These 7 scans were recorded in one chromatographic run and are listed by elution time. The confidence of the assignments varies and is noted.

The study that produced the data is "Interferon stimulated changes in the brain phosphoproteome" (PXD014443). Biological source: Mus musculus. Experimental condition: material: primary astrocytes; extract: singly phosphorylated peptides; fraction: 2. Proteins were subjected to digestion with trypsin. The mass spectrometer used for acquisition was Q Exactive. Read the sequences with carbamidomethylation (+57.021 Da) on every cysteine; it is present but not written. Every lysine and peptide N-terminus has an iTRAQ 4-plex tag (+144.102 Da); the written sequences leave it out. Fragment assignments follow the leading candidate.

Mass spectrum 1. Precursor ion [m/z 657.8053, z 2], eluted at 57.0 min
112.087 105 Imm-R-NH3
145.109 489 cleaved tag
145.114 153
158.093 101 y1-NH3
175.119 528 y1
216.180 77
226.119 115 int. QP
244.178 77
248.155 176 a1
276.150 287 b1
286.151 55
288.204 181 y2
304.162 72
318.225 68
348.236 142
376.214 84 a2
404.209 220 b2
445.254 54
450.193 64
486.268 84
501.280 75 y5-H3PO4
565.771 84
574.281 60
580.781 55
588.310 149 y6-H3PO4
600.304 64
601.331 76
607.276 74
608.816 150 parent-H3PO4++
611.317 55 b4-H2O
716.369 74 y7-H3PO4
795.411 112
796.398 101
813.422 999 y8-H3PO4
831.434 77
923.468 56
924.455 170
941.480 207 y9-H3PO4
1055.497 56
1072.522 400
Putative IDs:
1. MQPQSSGS(ph)LR (0.55)
2. MQPQSS(ph)GSLR (0.30)
3. MQPQS(ph)SGSLR (0.05)
Source protein: Bridge-like lipid transfer protein family member 1 (Bltp1, A2AAE1); Neutral mass: 1313.596 Da

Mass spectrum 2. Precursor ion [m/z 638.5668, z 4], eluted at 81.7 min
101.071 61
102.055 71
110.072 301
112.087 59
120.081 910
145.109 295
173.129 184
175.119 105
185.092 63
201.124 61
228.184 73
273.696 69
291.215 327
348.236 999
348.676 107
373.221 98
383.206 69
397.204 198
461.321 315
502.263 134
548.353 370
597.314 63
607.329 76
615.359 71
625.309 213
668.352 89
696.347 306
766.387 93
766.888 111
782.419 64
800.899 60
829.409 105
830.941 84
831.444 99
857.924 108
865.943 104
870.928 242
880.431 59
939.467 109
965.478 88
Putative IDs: unidentified
Neutral mass: 2550.238 Da

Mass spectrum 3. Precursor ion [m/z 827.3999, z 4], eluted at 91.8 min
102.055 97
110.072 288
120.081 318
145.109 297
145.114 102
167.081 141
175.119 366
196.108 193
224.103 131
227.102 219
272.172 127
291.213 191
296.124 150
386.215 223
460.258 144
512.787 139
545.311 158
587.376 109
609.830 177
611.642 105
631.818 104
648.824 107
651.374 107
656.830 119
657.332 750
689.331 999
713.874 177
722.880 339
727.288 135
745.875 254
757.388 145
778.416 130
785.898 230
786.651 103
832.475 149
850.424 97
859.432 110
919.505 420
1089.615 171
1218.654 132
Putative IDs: no peptide assigned
Neutral mass: 3305.570 Da

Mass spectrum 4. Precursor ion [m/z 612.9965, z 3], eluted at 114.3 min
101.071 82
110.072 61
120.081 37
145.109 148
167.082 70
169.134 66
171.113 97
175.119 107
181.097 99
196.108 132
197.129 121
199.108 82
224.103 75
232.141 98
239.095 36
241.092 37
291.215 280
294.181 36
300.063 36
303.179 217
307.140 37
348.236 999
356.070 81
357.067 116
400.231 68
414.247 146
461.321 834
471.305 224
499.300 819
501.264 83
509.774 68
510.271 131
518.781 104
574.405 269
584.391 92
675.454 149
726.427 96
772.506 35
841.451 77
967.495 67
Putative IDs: none found
Neutral mass: 1835.968 Da

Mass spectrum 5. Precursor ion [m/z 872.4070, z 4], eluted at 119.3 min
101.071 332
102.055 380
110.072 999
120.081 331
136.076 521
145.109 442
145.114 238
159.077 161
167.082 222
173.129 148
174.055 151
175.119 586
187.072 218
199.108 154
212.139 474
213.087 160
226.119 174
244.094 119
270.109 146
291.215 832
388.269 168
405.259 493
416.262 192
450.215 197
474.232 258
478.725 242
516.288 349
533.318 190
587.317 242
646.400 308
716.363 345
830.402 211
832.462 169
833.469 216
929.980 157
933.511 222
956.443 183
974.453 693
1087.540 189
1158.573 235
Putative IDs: none found
Neutral mass: 3485.599 Da

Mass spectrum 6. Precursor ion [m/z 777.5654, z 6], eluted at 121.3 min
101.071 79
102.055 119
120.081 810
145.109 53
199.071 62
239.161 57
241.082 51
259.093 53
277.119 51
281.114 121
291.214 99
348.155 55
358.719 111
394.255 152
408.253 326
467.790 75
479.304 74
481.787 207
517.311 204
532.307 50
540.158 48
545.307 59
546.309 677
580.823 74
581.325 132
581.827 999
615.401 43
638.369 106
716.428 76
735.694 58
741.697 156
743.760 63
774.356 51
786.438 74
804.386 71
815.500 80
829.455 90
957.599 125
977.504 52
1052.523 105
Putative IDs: unassigned
Neutral mass: 4659.349 Da

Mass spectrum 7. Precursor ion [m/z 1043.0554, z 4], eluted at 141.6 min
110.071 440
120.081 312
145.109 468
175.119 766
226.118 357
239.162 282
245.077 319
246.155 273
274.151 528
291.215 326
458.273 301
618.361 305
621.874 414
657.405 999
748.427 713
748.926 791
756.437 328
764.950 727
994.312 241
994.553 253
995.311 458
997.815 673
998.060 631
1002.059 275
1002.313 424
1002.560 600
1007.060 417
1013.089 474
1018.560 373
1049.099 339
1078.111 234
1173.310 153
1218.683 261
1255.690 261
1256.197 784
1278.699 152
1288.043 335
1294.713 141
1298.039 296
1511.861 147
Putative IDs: unknown
Neutral mass: 4168.192 Da